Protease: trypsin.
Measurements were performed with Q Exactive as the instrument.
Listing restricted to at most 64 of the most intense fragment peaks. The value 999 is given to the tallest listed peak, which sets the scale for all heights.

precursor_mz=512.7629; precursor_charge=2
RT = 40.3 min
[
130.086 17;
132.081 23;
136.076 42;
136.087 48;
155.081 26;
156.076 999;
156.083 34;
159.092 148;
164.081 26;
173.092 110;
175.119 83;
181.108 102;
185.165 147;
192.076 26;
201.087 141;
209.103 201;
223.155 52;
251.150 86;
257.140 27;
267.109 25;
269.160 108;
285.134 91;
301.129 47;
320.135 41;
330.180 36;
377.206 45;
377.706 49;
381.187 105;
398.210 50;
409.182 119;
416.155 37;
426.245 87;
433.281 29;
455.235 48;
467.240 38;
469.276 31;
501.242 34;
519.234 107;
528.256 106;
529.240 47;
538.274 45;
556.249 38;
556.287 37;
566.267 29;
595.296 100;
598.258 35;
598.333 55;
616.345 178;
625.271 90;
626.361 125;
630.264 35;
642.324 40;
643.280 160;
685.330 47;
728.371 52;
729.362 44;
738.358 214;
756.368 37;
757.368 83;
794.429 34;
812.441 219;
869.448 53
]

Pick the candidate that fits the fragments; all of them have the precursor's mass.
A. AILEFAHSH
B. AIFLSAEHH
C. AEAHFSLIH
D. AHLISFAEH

C
Count the b and y ions that match: 2 for A, 2 for B, 11 for C and 3 for D.

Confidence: 0.99
Fragment annotation: 156.076: y1, 269.160: y2, 469.276: y4, 616.345: y5, 377.206: y6 2+, 201.087: b2, 409.182: b4, 556.249: b5, 643.280: b6, 756.368: b7, 869.448: b8, 251.150: y2-H2O, 598.333: y5-H2O, 625.271: b6-H2O, 738.358: b7-H2O, 173.092: a2, 381.187: a4, 528.256: a5, 728.371: a7, 181.108: int. AH-CO, 209.103: int. AH, 257.140: int. HF-CO, 285.134: int. HF